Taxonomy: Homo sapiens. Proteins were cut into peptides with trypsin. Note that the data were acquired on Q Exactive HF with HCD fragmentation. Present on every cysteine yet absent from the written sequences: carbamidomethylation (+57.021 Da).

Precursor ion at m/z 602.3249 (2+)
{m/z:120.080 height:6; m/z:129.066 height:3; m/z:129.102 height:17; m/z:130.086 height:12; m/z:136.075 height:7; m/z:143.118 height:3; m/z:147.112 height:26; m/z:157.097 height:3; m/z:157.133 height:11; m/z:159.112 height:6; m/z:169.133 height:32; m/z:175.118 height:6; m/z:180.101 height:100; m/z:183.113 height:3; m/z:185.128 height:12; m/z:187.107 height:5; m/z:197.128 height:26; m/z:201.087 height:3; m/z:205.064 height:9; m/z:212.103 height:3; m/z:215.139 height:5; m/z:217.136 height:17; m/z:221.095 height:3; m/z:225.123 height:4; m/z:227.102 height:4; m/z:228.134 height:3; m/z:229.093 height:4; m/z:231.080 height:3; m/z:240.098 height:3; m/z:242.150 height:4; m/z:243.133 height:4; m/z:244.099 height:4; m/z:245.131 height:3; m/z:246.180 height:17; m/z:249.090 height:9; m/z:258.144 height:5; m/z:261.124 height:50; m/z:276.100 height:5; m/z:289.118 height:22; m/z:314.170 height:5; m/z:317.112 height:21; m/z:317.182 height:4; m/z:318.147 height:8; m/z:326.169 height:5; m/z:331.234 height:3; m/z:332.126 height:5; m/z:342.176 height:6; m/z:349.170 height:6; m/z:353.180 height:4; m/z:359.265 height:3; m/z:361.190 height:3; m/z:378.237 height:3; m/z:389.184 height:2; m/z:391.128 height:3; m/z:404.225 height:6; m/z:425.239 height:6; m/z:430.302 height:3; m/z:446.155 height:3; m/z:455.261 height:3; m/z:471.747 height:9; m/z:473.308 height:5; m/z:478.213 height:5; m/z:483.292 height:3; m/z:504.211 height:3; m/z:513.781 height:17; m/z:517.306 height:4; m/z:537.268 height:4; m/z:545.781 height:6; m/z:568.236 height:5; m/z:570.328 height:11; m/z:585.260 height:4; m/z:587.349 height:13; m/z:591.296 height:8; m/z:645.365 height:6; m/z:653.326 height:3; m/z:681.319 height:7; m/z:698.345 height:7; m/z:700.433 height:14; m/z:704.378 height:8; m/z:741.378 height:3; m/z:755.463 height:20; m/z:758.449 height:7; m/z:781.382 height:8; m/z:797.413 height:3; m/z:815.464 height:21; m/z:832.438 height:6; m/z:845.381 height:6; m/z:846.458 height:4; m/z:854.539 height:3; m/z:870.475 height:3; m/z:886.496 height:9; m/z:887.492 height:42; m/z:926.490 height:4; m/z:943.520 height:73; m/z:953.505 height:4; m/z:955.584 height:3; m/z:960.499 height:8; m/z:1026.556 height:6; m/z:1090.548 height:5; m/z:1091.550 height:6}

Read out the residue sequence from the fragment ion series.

Precursor at m/z 602.3249 and 2+, hence neutral mass 1202.635 Da.

y series, C-terminal residue first, counted from water plus a proton (19.018):
y1 147.112: +128.094 = K
y2 246.180: +99.068 = V
y3 359.265: +113.085 = L/I
y4 473.308: +114.043 = N
y5 587.349: +114.041 = N
y6 700.433: +113.084 = L/I
y7 815.464: +115.031 = D
y8 886.496: +71.032 = A
y9 943.520: +57.024 = G
y10 1090.548: +147.028 = M(+15.99)
Subtracting the last y ion from MH+: 113.09 = L/I

Starting from a proton (1.007), the b series reads from the N-terminus:
b2 261.124: +260.117 = perhaps L/I + M(+15.99), or P + Y (order unknown)
b3 318.147: +57.023 = G
b4 389.184: +71.037 = A
b5 504.211: +115.027 = D
b? 845.381: +341.170 = residues left unassigned
Taking water and the last b ion from MH+ leaves 340.25 = residues left unassigned

matched_peptide = LM(ox)GADLNNIVK; calculated_mass = 1202.633 Da. The mass differences alone cannot distinguish L from I.

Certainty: firm, 99%
Explained peaks: 943.520 is y9; 261.124 is b2; 147.112 is y1; 197.128 is b2-64; 815.464 is y7; 513.781 is y10-64^2; 246.180 is y2; 129.102 is y1-18; 700.433 is y6; 587.349 is y5; 130.086 is y1-17; 570.328 is y5-17; 886.496 is y8; 781.382 is b8-64; 318.147 is b3; 845.381 is b8; 1091.550 is y10 isotope; 1026.556 is y10-64; 545.781 is y10^2; 342.176 is int(LNN); 1090.548 is y10; 276.100 is int(M(ox)GA); 473.308 is y4; 926.490 is y9-17; 537.268 is y10-17^2; 361.190 is a4; 391.128 is int(M(ox)GAD); 504.211 is b5; 359.265 is y3; 455.261 is int(LNNI); 389.184 is b4